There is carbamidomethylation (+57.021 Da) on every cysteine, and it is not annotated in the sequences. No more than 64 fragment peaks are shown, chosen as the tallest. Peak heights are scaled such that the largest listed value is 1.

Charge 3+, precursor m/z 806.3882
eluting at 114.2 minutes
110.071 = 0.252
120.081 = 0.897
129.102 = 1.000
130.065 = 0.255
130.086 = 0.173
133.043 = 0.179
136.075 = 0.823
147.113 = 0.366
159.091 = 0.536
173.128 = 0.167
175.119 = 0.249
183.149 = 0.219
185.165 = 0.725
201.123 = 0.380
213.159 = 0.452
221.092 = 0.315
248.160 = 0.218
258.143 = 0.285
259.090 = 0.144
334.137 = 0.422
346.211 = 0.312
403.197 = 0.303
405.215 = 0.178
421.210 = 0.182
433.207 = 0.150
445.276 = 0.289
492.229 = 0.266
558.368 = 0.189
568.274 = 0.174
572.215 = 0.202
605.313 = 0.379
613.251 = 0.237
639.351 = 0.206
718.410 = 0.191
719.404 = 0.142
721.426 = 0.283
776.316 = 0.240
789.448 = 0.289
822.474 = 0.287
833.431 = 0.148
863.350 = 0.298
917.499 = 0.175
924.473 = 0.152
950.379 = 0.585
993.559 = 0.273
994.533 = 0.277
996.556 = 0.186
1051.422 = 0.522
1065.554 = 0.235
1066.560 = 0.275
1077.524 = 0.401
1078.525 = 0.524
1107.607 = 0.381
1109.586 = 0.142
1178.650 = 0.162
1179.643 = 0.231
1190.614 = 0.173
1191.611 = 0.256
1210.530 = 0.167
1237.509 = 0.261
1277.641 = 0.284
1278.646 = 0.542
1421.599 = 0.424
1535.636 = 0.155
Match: VLEEGLLKNPSWTSSYMCFR (very high, 99%)
Monoisotopic mass: 2416.1555 Da
Error: -5.3 ppm
Matched intensity: 34%
Bonds covered: 10 of 19
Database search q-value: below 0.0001
Taxon: Mus musculus
Observed mass: 2416.143 Da
Annotated peaks: [(120.081, "immonium F"), (136.075, "immonium Y"), (185.165, "a(2)"), (950.379, "y(7)"), (159.091, "immonium W"), (1051.422, "y(8)"), (213.159, "b(2)"), (1421.599, "y(11)"), (863.350, "y(6)"), (1237.509, "y(9)"), (175.119, "y(1)"), (776.316, "y(5)"), (613.251, "y(4)"), (996.556, "b(9)"), (133.043, "immonium C(cam)"), (1535.636, "y(12)")]
Further peaks fit a co-eluting peptide: YGISLCQAILDETK (2+), giving y(1) 147.113, b(2) 221.092, y(2) 248.160, b(4) 421.210, y(4) 492.229, y(5) 605.313, y(9) 1077.524, y(11) 1277.641

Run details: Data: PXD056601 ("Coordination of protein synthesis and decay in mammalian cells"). In terms of species, the sample is from Mus musculus. Digestion enzyme: trypsin. Fragmentation was carried out by HCD, with Orbitrap Exploris 480 as the instrument.